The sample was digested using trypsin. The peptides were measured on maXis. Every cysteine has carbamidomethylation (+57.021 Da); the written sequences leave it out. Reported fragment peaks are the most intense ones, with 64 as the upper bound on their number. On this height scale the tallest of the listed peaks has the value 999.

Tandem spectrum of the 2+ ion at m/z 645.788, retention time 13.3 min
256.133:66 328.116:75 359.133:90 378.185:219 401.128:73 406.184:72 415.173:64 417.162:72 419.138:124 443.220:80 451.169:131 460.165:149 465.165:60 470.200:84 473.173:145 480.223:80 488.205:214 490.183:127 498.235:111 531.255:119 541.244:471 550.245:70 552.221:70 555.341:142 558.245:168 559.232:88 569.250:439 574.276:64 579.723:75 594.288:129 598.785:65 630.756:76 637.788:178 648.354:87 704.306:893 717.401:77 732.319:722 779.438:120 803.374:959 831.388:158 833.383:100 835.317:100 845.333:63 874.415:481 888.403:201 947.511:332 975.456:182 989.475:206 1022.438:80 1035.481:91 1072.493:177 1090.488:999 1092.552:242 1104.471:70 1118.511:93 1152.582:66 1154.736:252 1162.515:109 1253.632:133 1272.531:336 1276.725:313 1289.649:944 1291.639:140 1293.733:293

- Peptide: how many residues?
  Length: 11 residues.

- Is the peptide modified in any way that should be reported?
  No, there is none to report.

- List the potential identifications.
  1. AEDTAVYYCAK, 0.99

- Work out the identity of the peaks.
  378.185 y3; 417.162 b4; 488.205 b5; 541.244 y4; 569.250 b6-H2O; 704.306 y5; 732.319 b7-H2O; 803.374 y6; 874.415 y7; 975.456 y8; 1072.493 y9-H2O; 1090.488 y9

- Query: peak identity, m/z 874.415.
  What appears at m/z 874.415 is y7, namely the last 7 residues (AVYYCAK), charge 1+.